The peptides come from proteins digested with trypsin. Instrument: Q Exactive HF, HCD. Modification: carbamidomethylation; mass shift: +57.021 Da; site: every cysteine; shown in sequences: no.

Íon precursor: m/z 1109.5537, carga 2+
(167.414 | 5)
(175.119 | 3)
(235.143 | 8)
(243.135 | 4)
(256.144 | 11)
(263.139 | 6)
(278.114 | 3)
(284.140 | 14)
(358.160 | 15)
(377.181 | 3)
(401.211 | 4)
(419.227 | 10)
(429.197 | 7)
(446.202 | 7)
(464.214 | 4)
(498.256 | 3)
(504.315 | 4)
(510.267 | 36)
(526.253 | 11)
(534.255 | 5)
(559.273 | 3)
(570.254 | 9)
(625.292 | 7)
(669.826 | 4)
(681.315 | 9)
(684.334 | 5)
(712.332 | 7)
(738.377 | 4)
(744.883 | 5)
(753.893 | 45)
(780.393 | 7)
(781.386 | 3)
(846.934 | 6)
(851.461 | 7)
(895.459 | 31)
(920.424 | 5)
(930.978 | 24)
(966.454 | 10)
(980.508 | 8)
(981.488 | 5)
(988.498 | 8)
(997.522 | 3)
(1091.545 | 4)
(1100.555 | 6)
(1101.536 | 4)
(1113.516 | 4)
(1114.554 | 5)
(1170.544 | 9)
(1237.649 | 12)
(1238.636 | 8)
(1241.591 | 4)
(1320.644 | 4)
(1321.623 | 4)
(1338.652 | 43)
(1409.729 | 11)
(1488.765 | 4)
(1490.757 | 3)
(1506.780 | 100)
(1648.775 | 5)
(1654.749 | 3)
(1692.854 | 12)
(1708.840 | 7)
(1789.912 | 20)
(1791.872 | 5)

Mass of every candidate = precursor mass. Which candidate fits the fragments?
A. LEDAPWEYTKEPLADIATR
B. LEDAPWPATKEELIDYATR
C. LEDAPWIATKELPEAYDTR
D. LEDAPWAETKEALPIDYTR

Answer: B
Matches among the b and y ions: 14 for A, 23 for B, 15 for C and 14 for D.

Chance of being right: 0.99
Ion assignments:
m/z 175.12: y1
m/z 510.27: y4
m/z 625.29: y5
m/z 738.38: y6
m/z 851.46: y7
m/z 980.51: y8
m/z 1237.65: y10
m/z 1409.73: y12
m/z 1506.78: y13
m/z 753.89: y13^2
m/z 1692.85: y14
m/z 846.93: y14^2
m/z 1789.91: y15
m/z 895.46: y15^2
m/z 930.98: y16^2
m/z 988.50: y17^2
m/z 243.14: b2
m/z 358.16: b3
m/z 429.20: b4
m/z 526.25: b5
m/z 712.33: b6
m/z 684.33: b12^2
m/z 1708.84: b15
m/z 1488.77: y13-18
m/z 744.88: y13-18^2
m/z 1091.55: b10-18
m/z 498.26: a5
m/z 1100.56: precursor-18^2
m/z 256.14: int. PW-28
m/z 284.14: int. PW